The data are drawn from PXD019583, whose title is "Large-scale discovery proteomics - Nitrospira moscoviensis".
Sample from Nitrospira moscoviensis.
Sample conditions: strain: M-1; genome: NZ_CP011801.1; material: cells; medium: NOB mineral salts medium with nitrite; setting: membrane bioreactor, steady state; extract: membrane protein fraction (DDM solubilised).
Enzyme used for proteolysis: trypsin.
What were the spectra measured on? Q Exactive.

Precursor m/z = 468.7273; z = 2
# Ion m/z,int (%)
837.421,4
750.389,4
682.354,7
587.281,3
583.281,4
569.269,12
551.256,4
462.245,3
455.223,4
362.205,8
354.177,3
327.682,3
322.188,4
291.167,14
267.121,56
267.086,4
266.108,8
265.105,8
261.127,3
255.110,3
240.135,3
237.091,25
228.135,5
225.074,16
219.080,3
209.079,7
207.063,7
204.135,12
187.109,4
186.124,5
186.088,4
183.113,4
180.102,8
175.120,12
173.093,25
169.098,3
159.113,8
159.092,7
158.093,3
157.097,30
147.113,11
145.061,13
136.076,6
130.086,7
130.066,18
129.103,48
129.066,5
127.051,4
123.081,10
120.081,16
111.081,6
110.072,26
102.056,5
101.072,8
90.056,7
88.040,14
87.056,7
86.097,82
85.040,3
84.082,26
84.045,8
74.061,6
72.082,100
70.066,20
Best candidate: VGAGSGGTLM(ox)A, 75%
Peaks accounted for: 72.082 (imm(V)); 74.061 (imm(T)); 86.097 (imm(L/I)); 90.056 (y1+); 129.103 (a2+); 157.097 (b2+); 173.093 (y2-CH4SO+); 186.088 (internal GAG); 219.080 (y2-H2O+); 228.135 (b3+); 237.091 (y2+); 354.177 (b5-H2O+); 569.269 (b8-H2O+); 587.281 (b8+); 682.354 (b9-H2O+)